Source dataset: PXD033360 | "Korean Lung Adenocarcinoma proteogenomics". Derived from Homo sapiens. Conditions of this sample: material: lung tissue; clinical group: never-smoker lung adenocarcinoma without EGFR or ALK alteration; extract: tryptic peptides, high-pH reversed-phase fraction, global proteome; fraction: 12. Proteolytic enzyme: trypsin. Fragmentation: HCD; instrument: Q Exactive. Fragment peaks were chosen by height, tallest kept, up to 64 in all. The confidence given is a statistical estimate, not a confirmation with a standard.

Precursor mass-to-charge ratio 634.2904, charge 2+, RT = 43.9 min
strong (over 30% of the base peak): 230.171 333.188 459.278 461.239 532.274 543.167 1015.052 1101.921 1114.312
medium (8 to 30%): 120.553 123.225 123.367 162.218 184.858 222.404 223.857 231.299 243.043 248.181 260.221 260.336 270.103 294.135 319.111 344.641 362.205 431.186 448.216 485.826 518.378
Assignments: y3 at 333.19 | b3 at 532.27 | intact tag at 230.17 | b2 at 461.24 | y4 at 448.22 | a1 at 362.21 | y4-NH3 at 431.19
Top hit: [+229.1629]-C[+57.0215]AAC[+57.0215]QDASR
Probability correct: 0.95
Molecular formula: C45[13C]4H83N16[15N]O18S2
Calculated mass: 1266.5648 Da
Error: +1.1 ppm
Source protein: DDB1- and CUL4-associated factor 15 (DCAF15, Q66K64)
Location: 193-201
Taxon: Homo sapiens
Observed mass: 1266.566 Da
Residues whose order the peaks leave open: C1-A2, C4-Q5, A7-R9